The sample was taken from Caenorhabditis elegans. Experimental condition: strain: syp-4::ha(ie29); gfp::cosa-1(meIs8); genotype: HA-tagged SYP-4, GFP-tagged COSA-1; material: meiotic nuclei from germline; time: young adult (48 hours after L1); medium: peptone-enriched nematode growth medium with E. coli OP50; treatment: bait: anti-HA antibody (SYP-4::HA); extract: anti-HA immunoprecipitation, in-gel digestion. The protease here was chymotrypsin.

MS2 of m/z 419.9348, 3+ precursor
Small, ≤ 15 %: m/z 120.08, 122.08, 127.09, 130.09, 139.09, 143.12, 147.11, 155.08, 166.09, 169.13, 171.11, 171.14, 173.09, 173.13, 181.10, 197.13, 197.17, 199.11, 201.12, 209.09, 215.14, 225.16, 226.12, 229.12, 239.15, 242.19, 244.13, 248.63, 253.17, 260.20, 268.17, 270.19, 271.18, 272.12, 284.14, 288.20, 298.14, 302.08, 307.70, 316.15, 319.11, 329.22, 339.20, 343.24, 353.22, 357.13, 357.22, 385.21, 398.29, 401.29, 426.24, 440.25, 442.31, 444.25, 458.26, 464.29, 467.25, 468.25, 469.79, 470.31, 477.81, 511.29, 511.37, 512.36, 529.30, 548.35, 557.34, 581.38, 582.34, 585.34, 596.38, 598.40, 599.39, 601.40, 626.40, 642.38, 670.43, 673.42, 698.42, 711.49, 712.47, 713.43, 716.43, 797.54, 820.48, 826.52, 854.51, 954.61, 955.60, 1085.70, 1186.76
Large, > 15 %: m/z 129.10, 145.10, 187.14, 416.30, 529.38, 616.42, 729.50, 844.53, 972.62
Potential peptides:
* ATLKDISIRLK | very strong
Modifications: none
Cleavages seen: 10 of 10
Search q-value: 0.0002
Taxon: Caenorhabditis elegans
Measured neutral mass: 1256.783 Da
Peptide ends: one end was not made by the enzyme
Peak labels: y_1 147.11; y_2 260.20; y_3 416.30; y_4 529.38; y_5 616.42; y_6 729.50; y_7 844.53; y_8 972.62; y_9 1085.70; y_10 1186.76; b_2 173.09; b_5 529.30; b_6 642.38; y_1-H2O 129.10; y_1-NH3 130.09; y_2-H2O 242.19; y_3-H2O 398.29; y_4-H2O 511.37; y_4-NH3 512.36; y_5-H2O 598.40; y_5-NH3 599.39; y_6-H2O 711.49; y_6-NH3 712.47; y_7-H2O 826.52; y_8-H2O 954.61; y_8-NH3 955.60; y_8-H2O^2+ 477.81; b_2-H2O 155.08; b_3-H2O 268.17; b_5-H2O 511.29; a_2 145.10; internal IS-CO 173.13; internal TL-CO 187.14; internal TL-H2O 197.13; internal IS 201.12; internal TL 215.14; internal DI 229.12; internal KD 244.13; internal IR 270.19; internal DIS-H2O 298.14; internal DIS 316.15; internal TLK 343.24; internal LKD 357.22; internal KDIS 444.25; internal TLKD 458.26; internal ISIR 470.31